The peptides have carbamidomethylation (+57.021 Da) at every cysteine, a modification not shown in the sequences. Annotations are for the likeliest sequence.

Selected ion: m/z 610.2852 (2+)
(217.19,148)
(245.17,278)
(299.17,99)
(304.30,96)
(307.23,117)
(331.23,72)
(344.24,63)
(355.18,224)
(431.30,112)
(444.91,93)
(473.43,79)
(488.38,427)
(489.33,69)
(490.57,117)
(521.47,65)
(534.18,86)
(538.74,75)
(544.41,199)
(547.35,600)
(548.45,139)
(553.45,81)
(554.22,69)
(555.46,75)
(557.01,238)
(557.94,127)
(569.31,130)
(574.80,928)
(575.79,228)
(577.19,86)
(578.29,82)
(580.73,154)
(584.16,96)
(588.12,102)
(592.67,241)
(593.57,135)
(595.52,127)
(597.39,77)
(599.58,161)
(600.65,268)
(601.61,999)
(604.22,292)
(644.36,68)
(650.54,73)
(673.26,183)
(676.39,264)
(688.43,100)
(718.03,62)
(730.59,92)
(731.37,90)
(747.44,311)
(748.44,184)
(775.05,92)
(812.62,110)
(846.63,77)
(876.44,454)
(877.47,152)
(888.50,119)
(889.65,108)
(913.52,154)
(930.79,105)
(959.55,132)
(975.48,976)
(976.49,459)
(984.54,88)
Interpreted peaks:
y2+ 304.30
y5+ 547.35
y6+ 676.39
y7+ 747.44
y8+ 876.44
y9+ 975.48
y9++ 488.38
b2+ 245.17
b3+ 344.24
b5+ 544.41
b6+ 673.26
a2+ 217.19
a9+ 888.50
prec-H2O++ 601.61
y5+ isotope 548.45
y7+ isotope 748.44
y8+ isotope 877.47
y9+ isotope 976.49
Rank 1: IMVEAEGDAER
Est. probability: 99%
Formula: C49H82N14O20S
Theoretical neutral mass: 1218.5551 Da
Error: +0.7 ppm
Explained intensity: 49%
Order not shown by the fragments: I1-M2, G7-A9, E10-R11

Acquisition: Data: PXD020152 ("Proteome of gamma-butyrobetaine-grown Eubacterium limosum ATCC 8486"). The material is from Eubacterium limosum. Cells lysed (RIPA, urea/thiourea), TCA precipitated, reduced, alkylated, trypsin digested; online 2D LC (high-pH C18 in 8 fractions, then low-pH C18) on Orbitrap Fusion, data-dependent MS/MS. Conditions of this sample: strain: ATCC 8486; genome: CP019962.1; material: cells; treatment: gamma-butyrobetaine as growth substrate; dose: 50 mM; medium: defined anaerobic low salt medium. Digestion protease: trypsin. Spectra were acquired on Orbitrap Fusion. The fragment scans are low resolution (about ±0.5 m/z).